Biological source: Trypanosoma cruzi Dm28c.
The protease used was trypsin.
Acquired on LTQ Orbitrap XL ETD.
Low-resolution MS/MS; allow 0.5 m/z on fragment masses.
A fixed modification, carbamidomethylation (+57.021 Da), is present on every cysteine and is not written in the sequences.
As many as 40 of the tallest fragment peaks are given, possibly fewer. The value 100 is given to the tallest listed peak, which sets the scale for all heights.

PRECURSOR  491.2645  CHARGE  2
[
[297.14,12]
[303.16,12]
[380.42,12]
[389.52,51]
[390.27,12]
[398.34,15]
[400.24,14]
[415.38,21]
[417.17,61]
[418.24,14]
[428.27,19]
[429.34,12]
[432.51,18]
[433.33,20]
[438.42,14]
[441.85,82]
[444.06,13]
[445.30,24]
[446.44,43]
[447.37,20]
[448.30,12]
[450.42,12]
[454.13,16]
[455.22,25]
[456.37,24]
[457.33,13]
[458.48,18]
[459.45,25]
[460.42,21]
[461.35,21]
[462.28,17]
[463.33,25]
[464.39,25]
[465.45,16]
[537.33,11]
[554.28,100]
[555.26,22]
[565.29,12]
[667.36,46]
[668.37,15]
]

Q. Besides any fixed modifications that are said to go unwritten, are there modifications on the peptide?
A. No, none to report.

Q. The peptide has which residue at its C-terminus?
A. R (arginine).

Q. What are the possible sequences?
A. VSQLHNGAR
ID confidence: 99%

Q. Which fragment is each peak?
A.
297.14	b3-18
303.16	y3
417.17	y4
418.24	y4 M+1
428.27	b4
441.85	y8^2+
554.28	y5
555.26	y5 M+1
565.29	b5
667.36	y6
668.37	y6 M+1

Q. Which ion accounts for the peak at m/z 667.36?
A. The peak at m/z 667.36 is the ion y6, which here means the last 6 residues (LHNGAR), charge 1+.

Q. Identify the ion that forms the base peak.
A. The ion y5 accounts for m/z 554.28: the last 5 residues (HNGAR), charge 1+.